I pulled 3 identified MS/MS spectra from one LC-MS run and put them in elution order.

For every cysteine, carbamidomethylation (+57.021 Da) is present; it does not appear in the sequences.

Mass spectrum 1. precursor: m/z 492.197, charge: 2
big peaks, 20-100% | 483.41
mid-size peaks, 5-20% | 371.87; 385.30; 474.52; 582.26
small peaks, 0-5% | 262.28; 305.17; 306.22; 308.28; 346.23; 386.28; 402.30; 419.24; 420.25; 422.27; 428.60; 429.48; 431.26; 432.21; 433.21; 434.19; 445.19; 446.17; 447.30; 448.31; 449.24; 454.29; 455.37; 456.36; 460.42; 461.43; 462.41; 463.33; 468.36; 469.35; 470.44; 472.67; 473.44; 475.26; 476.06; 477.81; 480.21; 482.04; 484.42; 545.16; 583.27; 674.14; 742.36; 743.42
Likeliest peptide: QICCCSR
Match probability: 0.99
Monoisotopic mass: 982.3783 Da | Backbone bonds with an ion: 3 of 6
Peak assignments:
422.27 → y3
582.26 → y4
742.36 → y5
371.87 → y5++
385.30 → b3-NH3
483.41 → precursor-H2O++
386.28 → b3-NH3 iso1
583.27 → y4 iso1
743.42 → y5 iso1

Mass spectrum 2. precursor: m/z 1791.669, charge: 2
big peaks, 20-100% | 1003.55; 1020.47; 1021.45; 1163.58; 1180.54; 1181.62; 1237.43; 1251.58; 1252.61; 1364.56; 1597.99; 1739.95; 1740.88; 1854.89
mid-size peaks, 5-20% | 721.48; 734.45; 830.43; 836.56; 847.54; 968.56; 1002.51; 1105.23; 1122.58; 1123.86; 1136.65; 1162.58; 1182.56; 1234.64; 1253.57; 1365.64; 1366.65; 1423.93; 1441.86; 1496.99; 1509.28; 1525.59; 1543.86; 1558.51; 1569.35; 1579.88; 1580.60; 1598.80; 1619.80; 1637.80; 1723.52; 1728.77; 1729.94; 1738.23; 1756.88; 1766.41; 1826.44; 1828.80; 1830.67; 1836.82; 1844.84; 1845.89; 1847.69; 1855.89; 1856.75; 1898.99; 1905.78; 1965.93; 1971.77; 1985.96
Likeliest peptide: CIDGQCICDDGFTGEDCSQLACPSDCNDQGK
Match probability: 0.99
Monoisotopic mass: 3581.3204 Da | Backbone bonds with an ion: 16 of 30
Peak assignments:
721.48 → y6
836.56 → y7
1020.47 → y9
1180.54 → y10
1251.58 → y11
1364.56 → y12
1579.88 → y14
1739.95 → y15
1854.89 → y16
1569.35 → y27++
1597.99 → y28++
734.45 → b6
847.54 → b7
1122.58 → b9
1237.43 → b10
1441.86 → b12
1728.77 → b15
1002.51 → y9-H2O
1003.55 → y9-NH3
1162.58 → y10-H2O
1163.58 → y10-NH3
1234.64 → y11-NH3
1836.82 → y16-H2O
1965.93 → y17-H2O
830.43 → b7-NH3
1525.59 → b13-NH3
1021.45 → y9 iso1
1181.62 → y10 iso1
1252.61 → y11 iso1
1365.64 → y12 iso1
1729.94 → b15 iso1
1740.88 → y15 iso1
1855.89 → y16 iso1

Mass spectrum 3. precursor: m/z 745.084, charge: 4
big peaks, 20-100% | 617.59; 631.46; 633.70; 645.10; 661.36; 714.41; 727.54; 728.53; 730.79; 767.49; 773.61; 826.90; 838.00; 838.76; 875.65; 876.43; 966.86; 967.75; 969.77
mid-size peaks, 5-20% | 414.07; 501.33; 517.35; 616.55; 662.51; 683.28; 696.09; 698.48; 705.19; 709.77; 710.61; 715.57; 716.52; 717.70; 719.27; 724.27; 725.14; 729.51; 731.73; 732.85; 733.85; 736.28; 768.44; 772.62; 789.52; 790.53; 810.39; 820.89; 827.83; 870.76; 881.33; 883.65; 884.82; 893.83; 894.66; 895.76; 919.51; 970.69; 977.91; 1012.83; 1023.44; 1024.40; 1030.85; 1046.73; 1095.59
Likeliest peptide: GAPQFCQPCPCPLPHLANFAESCYR
Match probability: 0.90
Monoisotopic mass: 2976.2928 Da | Backbone bonds with an ion: 9 of 24
Peak assignments:
714.41 → y5
732.85 → y12++
838.00 → y14++
645.10 → y16+++
730.79 → y18+++
875.65 → y21+++
501.33 → b5
661.36 → b6
1023.44 → b18++
789.52 → y13++ or b7
966.86 → y16++ or b17++
1046.73 → y17++ or y8
662.51 → b6 iso1
715.57 → y5 iso1

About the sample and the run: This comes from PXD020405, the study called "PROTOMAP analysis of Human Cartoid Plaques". Species sampled: Homo sapiens. Experimental condition: material: carotid atherosclerotic plaque tissue; clinical group: carotid atherosclerosis; method: SDS-PAGE in-gel tryptic digest, label-free LC-MS/MS; fraction: gel band 1. The sample was digested using trypsin. Fragment ions were generated by CID. Fragment tolerance: 0.5 m/z.